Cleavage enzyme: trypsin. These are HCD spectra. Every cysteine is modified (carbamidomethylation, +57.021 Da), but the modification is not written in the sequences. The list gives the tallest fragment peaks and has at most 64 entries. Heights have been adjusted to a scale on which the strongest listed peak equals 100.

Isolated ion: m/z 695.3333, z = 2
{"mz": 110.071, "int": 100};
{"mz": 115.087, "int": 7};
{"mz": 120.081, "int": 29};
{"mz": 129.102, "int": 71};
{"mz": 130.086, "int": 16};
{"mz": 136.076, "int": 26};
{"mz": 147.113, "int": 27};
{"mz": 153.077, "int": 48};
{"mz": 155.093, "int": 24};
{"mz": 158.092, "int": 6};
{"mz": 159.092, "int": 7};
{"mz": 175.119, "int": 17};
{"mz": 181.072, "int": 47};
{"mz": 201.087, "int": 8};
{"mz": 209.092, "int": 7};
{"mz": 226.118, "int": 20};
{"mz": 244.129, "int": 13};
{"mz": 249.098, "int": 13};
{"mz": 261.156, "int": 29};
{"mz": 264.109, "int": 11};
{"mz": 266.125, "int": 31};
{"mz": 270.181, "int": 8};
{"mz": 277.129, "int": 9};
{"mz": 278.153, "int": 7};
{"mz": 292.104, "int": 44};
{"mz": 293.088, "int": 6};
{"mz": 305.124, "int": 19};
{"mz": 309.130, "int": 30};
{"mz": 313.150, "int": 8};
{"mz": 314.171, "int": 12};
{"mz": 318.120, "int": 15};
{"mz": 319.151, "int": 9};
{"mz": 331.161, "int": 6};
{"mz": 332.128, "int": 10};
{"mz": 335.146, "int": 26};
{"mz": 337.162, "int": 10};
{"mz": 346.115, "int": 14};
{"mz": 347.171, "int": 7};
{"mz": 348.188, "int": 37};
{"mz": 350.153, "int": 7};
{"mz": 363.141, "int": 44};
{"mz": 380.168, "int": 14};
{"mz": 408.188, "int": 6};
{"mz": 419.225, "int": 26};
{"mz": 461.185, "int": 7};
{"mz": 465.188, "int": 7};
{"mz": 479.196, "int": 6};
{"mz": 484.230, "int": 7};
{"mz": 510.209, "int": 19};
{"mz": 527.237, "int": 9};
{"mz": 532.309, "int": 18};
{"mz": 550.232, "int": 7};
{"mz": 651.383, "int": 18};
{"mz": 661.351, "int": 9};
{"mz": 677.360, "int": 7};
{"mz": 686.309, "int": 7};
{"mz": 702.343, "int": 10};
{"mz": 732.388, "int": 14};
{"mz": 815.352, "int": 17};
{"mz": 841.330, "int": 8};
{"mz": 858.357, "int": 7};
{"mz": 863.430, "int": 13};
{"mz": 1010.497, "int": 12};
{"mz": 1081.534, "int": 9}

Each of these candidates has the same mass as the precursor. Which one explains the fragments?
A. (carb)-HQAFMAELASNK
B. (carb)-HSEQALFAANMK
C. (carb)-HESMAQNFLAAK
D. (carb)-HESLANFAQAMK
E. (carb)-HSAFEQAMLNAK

A, peptide (carb)-HQAFMAELASNK. Counting the matched b and y ions gives 15 for A, 3 for B, 3 for C, 4 for D and 2 for E.

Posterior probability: 99%
Peak identities:
immonium H	110.071
y1-H2O	129.102
a1	153.077
b1	181.072
b2-NH3	292.104
b3-NH3	363.141
y3	348.188
b2	309.130
immonium F	120.081
y2	261.156
y1	147.113
y4	419.225
b4-NH3	510.209
y5	532.309
y1-NH3	130.086
b3	380.168
y7	732.388
y2-NH3	244.129
y8	863.430
y9	1010.497
int(AEL)	314.171
int(MAE)	332.128
y6	661.351
b4	527.237
y10	1081.534
int(AE)	201.087
b7-NH3	841.330
int(AFM)	350.153
b7	858.357
int(QAF)	347.171
y3-NH3	331.161
int(FMAE)	479.196